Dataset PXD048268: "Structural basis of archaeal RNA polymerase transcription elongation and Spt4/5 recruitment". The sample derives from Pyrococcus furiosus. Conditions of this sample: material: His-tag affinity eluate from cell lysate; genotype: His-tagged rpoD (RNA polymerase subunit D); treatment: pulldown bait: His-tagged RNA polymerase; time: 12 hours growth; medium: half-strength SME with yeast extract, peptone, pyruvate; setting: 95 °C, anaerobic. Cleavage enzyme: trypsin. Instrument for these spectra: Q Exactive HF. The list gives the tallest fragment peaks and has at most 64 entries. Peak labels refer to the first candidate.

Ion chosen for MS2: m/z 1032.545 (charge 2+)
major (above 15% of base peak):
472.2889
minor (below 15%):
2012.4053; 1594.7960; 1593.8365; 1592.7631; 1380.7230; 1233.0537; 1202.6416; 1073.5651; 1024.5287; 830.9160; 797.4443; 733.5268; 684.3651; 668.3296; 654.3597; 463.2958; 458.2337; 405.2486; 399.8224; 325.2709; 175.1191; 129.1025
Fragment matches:
* 175.12 = y1 +R
* 472.29 = y4 +PTV
* 684.37 = y6 +PD
* 797.44 = y7 +I
* 1073.57 = y9 +FE
* 405.25 = b3 +KYL
* 1380.72 = b12
Call: KYLGGQTDKFEIPDPTVR [strong]
Modified residues: none; Formula: C93H146N24O29; Matched intensity: 71%; Bonds covered: 6 of 17; Protein match: DNA-directed RNA polymerase subunit beta (PF1564, Q8U0M3); Protein positions: 761-778; Taxon: Pyrococcus furiosus; Neutral mass: 2063.075 Da